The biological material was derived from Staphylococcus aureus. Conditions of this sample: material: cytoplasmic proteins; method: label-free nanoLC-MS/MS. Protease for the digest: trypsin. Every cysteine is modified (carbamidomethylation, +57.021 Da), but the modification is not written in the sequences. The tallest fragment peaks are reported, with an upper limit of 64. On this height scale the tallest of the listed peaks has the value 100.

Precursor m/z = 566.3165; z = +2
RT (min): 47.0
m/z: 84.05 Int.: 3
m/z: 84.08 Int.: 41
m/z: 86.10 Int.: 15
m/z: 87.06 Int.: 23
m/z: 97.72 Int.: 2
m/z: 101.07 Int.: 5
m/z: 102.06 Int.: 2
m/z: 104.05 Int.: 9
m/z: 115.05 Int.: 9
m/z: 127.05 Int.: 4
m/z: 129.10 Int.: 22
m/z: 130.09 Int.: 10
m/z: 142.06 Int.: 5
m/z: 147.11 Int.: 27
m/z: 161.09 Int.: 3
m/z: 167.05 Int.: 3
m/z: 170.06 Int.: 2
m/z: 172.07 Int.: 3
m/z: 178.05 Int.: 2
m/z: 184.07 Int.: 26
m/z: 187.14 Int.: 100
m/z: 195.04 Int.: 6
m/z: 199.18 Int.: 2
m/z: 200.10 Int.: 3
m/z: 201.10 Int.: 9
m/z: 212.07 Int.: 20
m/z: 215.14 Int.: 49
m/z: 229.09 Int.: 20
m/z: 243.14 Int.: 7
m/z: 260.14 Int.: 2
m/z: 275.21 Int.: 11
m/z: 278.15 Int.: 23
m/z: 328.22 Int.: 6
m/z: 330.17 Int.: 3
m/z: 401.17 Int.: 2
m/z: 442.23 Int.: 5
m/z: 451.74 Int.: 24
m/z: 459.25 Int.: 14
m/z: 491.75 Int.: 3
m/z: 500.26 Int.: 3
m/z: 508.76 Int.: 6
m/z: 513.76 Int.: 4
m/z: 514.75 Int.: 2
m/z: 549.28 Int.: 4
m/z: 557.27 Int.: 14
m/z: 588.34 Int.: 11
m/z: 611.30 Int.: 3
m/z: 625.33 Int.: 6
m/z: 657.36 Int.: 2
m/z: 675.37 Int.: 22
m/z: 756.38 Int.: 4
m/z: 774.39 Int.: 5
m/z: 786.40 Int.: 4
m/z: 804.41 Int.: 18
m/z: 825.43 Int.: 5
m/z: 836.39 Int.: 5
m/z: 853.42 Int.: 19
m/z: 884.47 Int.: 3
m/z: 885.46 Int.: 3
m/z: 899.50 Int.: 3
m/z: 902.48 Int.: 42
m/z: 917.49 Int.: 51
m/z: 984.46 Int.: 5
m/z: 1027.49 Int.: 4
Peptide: TILESPTDKK
Est. probability: 0.99
Other possibilities: none close
Modifications: none
Mass error: +0.1 ppm
Matched intensity: 55%
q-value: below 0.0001
Measured neutral mass: 1130.618 Da
Order not fixed by the main ion series: T1-I2, P6-D8
Assignments: 84.05: E-H2O immonium, 84.08: K-NH3 immonium, 86.10: L/I immonium, 102.06: E immonium, 129.10: y1-H2O, 130.09: y1-NH3, 147.11: y1, 187.14: a2, 215.14: b2, 243.14: internal LE, 275.21: y2, 328.22: b3, 330.17: internal LES, 401.17: internal SPTD, 442.23: internal PTDK, 459.25: y8(2+), 588.34: y5, 657.36: y6-H2O, 675.37: y6, 786.40: y7-H2O, 804.41: y7, 917.49: y8